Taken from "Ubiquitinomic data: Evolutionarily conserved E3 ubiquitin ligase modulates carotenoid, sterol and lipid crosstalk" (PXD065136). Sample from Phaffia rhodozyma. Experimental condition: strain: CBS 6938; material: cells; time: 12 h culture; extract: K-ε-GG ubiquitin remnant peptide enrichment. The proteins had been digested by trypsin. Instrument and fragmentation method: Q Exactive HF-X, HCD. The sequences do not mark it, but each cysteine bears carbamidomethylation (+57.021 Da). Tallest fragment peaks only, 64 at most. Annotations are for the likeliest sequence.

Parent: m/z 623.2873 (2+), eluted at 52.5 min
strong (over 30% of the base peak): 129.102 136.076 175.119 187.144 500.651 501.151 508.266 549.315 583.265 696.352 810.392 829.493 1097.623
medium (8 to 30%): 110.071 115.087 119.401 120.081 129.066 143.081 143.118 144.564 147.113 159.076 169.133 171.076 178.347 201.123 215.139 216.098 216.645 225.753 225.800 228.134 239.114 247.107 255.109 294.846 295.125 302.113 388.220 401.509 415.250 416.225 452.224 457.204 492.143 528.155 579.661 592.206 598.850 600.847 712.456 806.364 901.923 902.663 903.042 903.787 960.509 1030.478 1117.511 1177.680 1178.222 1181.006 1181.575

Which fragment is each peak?
175.12 y1 +R
452.22 y3 +YN
583.27 y4 +M
696.35 y5 +L
810.39 y6 +N
1030.48 y8 +GY
1117.51 y9 +S
129.07 b2 +GA
216.10 b3 +S
255.11 b4-H2O
136.08 imm(Y)

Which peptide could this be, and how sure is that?
GASGYNLMYNR 99%

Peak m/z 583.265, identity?
m/z 583.265 is labelled y4, which refers to the last 4 residues (MYNR), charge 1+.

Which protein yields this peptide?
Chromatin remodeling complex RSC, subunit RSC1/Polybromo and related proteins (A0A0F7SRF8), residues 669 to 679.

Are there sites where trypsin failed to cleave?
Count: 0.